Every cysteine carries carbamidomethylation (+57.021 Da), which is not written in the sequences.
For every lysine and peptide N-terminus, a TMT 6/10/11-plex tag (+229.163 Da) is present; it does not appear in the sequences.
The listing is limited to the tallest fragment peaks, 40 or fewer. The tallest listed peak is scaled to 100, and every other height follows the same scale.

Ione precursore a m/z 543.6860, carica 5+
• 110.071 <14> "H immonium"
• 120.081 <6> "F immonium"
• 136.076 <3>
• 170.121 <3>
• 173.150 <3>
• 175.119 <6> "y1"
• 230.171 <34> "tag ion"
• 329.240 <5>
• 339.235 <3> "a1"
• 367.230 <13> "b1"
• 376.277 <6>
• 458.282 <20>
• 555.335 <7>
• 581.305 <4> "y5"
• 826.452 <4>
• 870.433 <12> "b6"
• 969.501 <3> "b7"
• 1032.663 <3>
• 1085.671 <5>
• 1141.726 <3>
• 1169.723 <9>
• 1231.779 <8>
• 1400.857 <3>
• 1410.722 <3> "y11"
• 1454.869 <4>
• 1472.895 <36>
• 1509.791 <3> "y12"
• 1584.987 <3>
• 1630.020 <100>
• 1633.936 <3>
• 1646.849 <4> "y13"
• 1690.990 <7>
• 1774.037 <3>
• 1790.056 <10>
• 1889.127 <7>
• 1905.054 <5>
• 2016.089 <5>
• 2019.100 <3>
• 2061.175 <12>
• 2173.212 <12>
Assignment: HPGSFDVVHVKDAN(+0.98)GNSFATR
Probability: 50%
Lower-ranked matches: HPGSFDVVHVKDANGN(+0.98)SFATR, probability 35%
Positional isomers that this scan does not fully resolve.
Observed mass: 2713.394 Da

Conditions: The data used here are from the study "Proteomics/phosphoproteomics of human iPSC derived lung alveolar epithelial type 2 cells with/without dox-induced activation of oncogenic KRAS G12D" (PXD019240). Species sampled: Homo sapiens. Experimental condition: strain: iPSC line with NKX2-1 GFP and SFTPC tdTomato reporters; material: iPSC-derived alveolar epithelial type 2 cells; genotype: doxycycline-inducible KRAS G12D in AAVS1; extract: whole proteome; tmt mix: doxycycline vs vehicle. Digestion of the proteins employed trypsin. Mass spectrometer used: Q Exactive HF-X. Note that fragments of known charge are reported as if singly charged.